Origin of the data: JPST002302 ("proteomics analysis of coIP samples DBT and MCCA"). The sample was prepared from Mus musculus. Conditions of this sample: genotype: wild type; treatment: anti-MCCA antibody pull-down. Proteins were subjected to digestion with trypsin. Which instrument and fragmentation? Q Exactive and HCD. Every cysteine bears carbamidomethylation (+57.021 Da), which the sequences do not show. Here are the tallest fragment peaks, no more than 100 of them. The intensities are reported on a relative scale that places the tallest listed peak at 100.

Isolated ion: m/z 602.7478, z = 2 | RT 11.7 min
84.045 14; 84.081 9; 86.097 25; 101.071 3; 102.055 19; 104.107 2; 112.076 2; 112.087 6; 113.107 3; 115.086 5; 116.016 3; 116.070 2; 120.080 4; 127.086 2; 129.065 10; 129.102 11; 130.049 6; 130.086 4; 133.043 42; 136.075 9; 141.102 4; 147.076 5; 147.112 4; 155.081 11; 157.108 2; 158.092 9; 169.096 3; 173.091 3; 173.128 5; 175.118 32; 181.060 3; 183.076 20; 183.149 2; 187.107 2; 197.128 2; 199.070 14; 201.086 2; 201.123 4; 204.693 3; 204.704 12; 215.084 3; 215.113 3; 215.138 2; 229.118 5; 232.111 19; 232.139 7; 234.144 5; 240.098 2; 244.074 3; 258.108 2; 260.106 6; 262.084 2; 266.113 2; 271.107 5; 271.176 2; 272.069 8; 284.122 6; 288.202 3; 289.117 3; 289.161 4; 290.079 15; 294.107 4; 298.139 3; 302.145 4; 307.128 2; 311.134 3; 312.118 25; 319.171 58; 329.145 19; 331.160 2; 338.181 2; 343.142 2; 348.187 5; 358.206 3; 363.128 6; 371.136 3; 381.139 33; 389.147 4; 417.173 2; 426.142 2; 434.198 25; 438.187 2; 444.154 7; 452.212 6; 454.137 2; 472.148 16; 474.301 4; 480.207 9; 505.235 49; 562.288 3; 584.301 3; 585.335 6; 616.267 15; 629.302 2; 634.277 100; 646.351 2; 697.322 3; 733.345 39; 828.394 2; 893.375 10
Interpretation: EAE(-h2o)CVEADSGR (confidence 0.85); alternatively E(-h2o)AECVEADSGR (confidence 0.05)
Molecular formula: C46H73N15O21S
Calculated monoisotopic mass: 1203.4826 Da
Mass error: -1.3 ppm
Matched intensity: 62%
Order not shown by the fragments: E1-A2
Fragment ions (first sequence):
ion	m/z
y6	634.277
y3	319.171
y5	505.235
C(cam) immonium	133.043
y7	733.345
y1	175.118
b3	312.118
y4	434.198
b2-H2O	183.076
a1	102.055
internal CV-CO	232.111
b4	472.148
y6-H2O	616.267
E-H2O immonium	84.045
y8	893.375
y1-NH3	158.092
internal E(-h2o)C	272.069
y2	232.139
a4	444.154
a3	284.122
R-NH3 immonium	112.087
internal CV	260.106
internal VE	229.118
internal VE-CO	201.123
b3-H2O	294.107
internal CVE	389.147
y3-NH3	302.145
internal E(-h2o)C-CO	244.074
y2-NH3	215.113
a2	173.091
internal E(-h2o)CV	371.136
y1-H2O	157.108
b2	201.086
y8-H2O^2	438.187
y4-NH3	417.173
b4-H2O	454.137